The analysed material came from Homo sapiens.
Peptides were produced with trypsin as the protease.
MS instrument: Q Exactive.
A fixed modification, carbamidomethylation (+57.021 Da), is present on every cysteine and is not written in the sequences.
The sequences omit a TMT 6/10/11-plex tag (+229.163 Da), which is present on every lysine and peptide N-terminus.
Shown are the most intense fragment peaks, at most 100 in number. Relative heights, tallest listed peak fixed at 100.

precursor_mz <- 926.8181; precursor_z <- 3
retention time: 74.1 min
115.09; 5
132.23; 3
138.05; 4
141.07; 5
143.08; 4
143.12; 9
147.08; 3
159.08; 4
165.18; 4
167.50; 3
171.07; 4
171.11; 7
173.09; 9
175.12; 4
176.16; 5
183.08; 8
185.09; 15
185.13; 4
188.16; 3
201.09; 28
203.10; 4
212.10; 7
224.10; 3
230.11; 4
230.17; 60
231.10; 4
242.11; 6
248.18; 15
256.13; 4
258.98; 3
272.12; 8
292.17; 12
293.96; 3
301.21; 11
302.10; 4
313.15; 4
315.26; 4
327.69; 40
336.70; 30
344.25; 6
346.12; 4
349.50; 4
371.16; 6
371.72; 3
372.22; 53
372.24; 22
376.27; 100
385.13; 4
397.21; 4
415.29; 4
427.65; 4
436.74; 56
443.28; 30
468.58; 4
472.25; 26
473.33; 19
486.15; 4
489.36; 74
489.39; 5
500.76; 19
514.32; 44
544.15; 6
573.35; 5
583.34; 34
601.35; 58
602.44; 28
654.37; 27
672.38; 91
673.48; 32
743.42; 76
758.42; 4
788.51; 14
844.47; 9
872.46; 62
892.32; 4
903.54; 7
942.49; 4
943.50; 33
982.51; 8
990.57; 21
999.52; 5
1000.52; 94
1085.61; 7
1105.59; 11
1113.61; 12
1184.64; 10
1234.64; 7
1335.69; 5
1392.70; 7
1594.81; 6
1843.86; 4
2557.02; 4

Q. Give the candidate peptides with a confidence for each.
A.
* AAAASAAEAGIATTGTEDSDDALLK (0.99)

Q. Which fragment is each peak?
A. 376.27 = y1 | 489.36 = y2 | 602.44 = y3 | 673.48 = y4 | 788.51 = y5 | 903.54 = y6 | 990.57 = y7 | 1105.59 = y8 | 1234.64 = y9 | 1335.69 = y10 | 1392.70 = y11 | 301.21 = b1 | 372.24 = b2 | 443.28 = b3 | 514.32 = b4 | 601.35 = b5 | 672.38 = b6 | 743.42 = b7 | 872.46 = b8 | 943.50 = b9 | 1000.52 = b10 | 1113.61 = b11 | 1184.64 = b12 | 583.34 = b5-H2O | 654.37 = b6-H2O | 982.51 = b10-H2O | 344.25 = a2 | 415.29 = a3 | 573.35 = a5 | 844.47 = a8 | 1085.61 = a11 | 115.09 = int(AA-CO) | 141.07 = int(AS-H2O) | 143.08 = int(AA) | 143.12 = int(GI-CO) | 159.08 = int(AS) | 171.11 = int(GI) | 173.09 = int(AT) | 183.08 = int(AE-H2O) | 185.09 = int(TT-H2O) | 185.13 = int(IA) | 201.09 = int(AE) | 203.10 = int(TT) | 212.10 = int(AAS-H2O) | 230.11 = int(AAS) | 231.10 = int(TE) | 272.12 = int(AAE) | 302.10 = int(DDA) | 346.12 = int(TED) | 230.17 = cleaved tag